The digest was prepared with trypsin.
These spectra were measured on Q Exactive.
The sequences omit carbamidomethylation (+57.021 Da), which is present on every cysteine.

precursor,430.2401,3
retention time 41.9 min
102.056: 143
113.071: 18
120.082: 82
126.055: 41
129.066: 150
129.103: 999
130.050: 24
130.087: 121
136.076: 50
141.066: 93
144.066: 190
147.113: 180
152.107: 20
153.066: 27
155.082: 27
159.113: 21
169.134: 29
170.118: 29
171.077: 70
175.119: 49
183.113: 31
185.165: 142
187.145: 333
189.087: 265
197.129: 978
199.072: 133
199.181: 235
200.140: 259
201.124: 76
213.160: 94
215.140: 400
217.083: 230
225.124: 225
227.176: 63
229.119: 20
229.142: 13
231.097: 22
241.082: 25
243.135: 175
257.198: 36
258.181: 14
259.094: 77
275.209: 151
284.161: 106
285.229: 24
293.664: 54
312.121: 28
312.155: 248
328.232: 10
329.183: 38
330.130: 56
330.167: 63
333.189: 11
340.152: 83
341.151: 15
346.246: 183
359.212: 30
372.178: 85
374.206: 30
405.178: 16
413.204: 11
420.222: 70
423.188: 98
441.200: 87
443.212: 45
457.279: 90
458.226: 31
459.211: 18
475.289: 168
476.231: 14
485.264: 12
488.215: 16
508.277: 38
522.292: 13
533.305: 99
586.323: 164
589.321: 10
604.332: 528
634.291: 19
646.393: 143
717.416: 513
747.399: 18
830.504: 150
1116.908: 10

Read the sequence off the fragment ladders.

The neutral mass of the precursor (m/z 430.2401, 3+) is 1287.698 Da.

y ions read from the C-terminal end; the starting point is water plus a proton (19.018):
y1 147.113: +128.095 = K
y2 275.209: +128.096 = K
y3 346.246: +71.037 = A
y4 475.289: +129.043 = E
y5 604.332: +129.043 = E
y6 717.416: +113.084 = L/I
y7 830.504: +113.088 = L/I
Between the last y ion and the whole peptide (MH+): 458.20 = a stretch that the mass alone does not identify

The b ladder begins at 1.007 (a proton) and is read from the N-terminus:
b2 243.135: +242.128 = a gap consistent with E + L/I, or K + N
b4 459.211: +216.076 = a gap consistent with D + T, or E + S

Reading, N- to C-terminus: [gap 242.128][gap 216.076]LLEEAKK (unresolved stretches are given as masses). I and L are not distinguished.

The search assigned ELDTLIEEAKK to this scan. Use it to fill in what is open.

EL weighs 242.127, for the gap of 242.128.
DT weighs 216.075, for the gap of 216.076.
Whole peptide: calculated 1287.692 Da, measured 1287.698.

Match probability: 99%
Annotation: y1-18 = 129.103; y5 = 604.332; y6 = 717.416; a2 = 215.140; b2-18 = 225.124; y3 = 346.246; y1 = 147.113; b2 = 243.135; y4 = 475.289; y5-18 = 586.323; y2 = 275.209; y7 = 830.504; a1 = 102.056; y1-17 = 130.087; y4-18 = 457.279; b4-18 = 441.200; internal-IEE = 372.178; b3-18 = 340.152; a3 = 330.167; internal-EEA = 330.130; y5-18(2+) = 293.664; internal-IEEA = 443.212; internal-EAK = 329.183; y2-18 = 257.198; internal-EEAK = 458.226; y6(2+) = 359.212; internal-EEA-18 = 312.121; b4 = 459.211; y2-17 = 258.181; y4-18(2+) = 229.142; internal-LIEE = 485.264